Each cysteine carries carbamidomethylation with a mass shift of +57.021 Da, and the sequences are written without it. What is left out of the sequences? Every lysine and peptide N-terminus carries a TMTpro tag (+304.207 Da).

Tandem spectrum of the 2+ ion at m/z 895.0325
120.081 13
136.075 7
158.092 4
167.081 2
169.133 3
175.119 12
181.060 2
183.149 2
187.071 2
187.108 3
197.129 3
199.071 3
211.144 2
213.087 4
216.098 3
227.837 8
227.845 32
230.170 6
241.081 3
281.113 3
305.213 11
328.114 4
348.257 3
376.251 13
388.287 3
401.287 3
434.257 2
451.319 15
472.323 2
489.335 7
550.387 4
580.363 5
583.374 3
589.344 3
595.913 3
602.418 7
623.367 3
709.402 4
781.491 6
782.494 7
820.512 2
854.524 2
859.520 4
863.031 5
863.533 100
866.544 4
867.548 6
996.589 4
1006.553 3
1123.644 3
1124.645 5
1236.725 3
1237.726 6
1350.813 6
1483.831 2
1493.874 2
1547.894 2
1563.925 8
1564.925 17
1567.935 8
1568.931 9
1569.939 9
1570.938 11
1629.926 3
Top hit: ALLQEM[Oxidation]PLTALLR
Match confidence: 0.90
Modifications: oxidation on M6; Formula: C74[13C]7H142N18[15N]2O22S; Calculated monoisotopic mass: 1788.0504 Da; Error: +0.0 ppm; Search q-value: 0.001; Protein: RNA-binding protein RO60 (RO60, P10155); Organism: Homo sapiens; Observed mass: 1788.050 Da
Identified fragments:
- 158.092: y1-NH3
- 175.119: y1
- 305.213: cleaved tag
- 348.257: a1
- 376.251: b1
- 401.287: y3
- 472.323: y4
- 489.335: b2
- 602.418: b3
- 859.520: b5
- 863.031: p-CH4SO 2+
- 866.544: y8-CH4SO
- 1006.553: b6
- 1123.644: y10-CH4SO
- 1236.725: y11-CH4SO

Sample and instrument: Sample species: Homo sapiens. Sample conditions: method: TMTpro 18-plex, Orbitrap HCD MS2. The enzyme used for digestion was trypsin. Fragmentation used: HCD.